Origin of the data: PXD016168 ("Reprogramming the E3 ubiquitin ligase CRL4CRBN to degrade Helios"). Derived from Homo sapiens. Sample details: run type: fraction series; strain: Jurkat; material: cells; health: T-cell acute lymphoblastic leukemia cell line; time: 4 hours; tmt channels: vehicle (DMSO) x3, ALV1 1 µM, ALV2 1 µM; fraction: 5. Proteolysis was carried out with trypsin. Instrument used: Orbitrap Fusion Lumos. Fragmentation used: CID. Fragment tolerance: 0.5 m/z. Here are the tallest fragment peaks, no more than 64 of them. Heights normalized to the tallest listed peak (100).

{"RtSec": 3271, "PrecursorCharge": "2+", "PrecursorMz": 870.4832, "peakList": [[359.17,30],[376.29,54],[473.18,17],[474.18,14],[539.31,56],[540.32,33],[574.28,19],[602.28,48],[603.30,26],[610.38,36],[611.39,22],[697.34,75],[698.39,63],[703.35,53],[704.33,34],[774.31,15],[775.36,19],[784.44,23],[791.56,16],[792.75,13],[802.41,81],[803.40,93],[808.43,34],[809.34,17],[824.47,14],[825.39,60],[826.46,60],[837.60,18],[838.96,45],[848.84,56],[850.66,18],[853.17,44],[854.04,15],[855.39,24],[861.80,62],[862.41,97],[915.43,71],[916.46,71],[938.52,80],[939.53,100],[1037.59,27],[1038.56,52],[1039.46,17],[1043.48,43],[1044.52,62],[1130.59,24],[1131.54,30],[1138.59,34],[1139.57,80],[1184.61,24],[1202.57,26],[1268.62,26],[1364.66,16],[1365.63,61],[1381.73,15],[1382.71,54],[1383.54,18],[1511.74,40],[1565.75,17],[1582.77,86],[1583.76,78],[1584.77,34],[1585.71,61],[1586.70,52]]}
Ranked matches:
#1 [+229.1629]-ENETVIQSAYK[+229.1629] | confident
Bonds covered: 10 of 10
Protein match: Probable ATP-dependent RNA helicase DDX60-like (DDX60L, Q5H9U9)
Protein's organism: Homo sapiens
Precursor neutral mass: 1738.952 Da
Order not fixed by the main ion series: none
Fragment matches:
- 359.17: b1
- 376.29: y1
- 473.18: b2
- 539.31: y2
- 574.28: a3
- 602.28: b3
- 610.38: y3
- 697.34: y4
- 703.35: b4
- 784.44: b5-H2O
- 802.41: b5
- 825.39: y5
- 861.80: prec-H2O^2
- 915.43: b6
- 938.52: y6
- 1037.59: y7
- 1043.48: b7
- 1130.59: b8
- 1138.59: y8
- 1184.61: b9-NH3
- 1364.66: b10
- 1381.73: y10